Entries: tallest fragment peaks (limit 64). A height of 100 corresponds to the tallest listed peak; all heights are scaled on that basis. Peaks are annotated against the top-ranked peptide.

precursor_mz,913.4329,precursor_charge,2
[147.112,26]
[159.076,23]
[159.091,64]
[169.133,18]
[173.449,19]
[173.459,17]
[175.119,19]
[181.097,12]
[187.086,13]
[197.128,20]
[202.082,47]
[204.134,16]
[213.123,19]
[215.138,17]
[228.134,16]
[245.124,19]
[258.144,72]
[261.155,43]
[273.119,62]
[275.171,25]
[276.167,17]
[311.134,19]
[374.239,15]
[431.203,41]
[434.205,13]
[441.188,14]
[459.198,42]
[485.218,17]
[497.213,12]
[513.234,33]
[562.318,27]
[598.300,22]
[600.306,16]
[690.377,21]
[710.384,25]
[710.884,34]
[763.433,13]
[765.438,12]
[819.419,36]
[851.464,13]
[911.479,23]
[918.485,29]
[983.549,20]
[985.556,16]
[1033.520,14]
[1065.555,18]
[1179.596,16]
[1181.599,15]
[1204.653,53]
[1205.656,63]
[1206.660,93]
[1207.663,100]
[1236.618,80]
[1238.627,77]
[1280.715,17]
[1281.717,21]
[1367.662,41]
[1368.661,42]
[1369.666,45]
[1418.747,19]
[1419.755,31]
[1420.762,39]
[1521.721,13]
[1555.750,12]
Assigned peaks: 147.112: y1; 159.091: W immonium; 202.082: b3; 245.124: a4; 261.155: y2; 273.119: b4; 374.239: y3; 431.203: a5; 441.188: b5-H2O; 459.198: b5; 562.318: y5; 690.377: y6; 819.419: y7; 918.485: y8; 1065.555: y9; 1179.596: y10; 1236.618: y11; 1367.662: y12; 1368.661: y12 13C; 1369.666: y12 13C2
Assignment: SGGAWMGNFVEQSTLNK (prob. 99%)
Modifications: none; Formula: C79H120N22O26S; Monoisotopic mass: 1824.8465 Da; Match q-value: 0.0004; Protein's organism: Escherichia coli; Neutral mass: 1824.851 Da; Stretches of unproven order: S1-G3, S13-T14

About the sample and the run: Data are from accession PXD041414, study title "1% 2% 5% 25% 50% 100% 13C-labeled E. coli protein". Species sampled: Escherichia coli. Recorded for this sample: material: cells; medium: M9 minimal medium with glucose; extract: TCA-acetone protein extract, FASP tryptic digest; treatment: 13C-glucose labelling; dose: 5% 13C atom abundance. The proteins were cleaved with trypsin. Spectra were recorded on Orbitrap Fusion using HCD fragmentation.